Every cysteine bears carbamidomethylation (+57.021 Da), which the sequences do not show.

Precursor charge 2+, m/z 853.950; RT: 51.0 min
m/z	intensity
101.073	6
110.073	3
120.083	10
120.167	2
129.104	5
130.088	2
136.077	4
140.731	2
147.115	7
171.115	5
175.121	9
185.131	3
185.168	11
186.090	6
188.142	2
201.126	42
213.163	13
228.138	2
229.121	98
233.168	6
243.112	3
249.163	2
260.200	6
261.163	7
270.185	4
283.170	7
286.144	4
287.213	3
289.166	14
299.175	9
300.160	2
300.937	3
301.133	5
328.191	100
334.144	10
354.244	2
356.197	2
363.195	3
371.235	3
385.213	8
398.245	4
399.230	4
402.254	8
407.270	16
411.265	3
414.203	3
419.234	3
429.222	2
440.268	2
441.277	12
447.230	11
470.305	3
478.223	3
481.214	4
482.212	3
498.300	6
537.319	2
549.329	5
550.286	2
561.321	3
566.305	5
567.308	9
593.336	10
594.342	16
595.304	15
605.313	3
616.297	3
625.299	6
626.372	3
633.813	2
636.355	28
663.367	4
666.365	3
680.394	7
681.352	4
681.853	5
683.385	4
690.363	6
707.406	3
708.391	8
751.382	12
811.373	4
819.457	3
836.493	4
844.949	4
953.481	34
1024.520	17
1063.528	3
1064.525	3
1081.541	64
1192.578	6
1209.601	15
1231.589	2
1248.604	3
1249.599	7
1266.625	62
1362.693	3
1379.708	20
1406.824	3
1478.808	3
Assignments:
328.191: b3
229.121: b2
1081.541: y10
1266.625: y12
201.126: a2
953.481: y8
636.355: y5
1379.708: y13
1024.520: y9
1209.601: y11
289.166: y2
213.163: int IV
441.277: b4
751.382: y6
185.168: int IV-CO
120.083: imm F
175.121: y1
299.175: int LGQ
402.254: y3
261.163: int FI
1249.599: y12-NH3
498.300: b5
101.073: imm Q
625.299: y12-NH3^2+
690.363: y13^2+
1192.578: y11-NH3
233.168: int FI-CO
186.090: int GQ
681.853: y13-H2O^2+ M+1
171.115: int LG
681.352: y13-H2O^2+
683.385: b7
270.185: int VLG
398.245: int VLGQ
844.949: prec-H2O^2+
1064.525: y10-H2O M+1
1063.528: y10-H2O
1248.604: y12-H2O
470.305: a5
243.112: int GQG
1362.693: y13-NH3
228.138: int IN
633.813: y12^2+
356.197: int LGQG
Peptide: DIVLGQGATTDSFINR, 99%
PTMs: none
Calculated monoisotopic mass: 1705.8635 Da
Explained intensity: 72%
Backbone bonds with an ion: 12 of 15
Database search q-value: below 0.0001

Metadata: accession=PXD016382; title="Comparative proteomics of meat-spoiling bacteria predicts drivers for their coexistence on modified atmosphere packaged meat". The sample: material: bacterial cells; medium: meat simulation medium; time: exponential growth phase. The sample was digested using trypsin. Instrument = Q Exactive HF-X; fragmentation = HCD.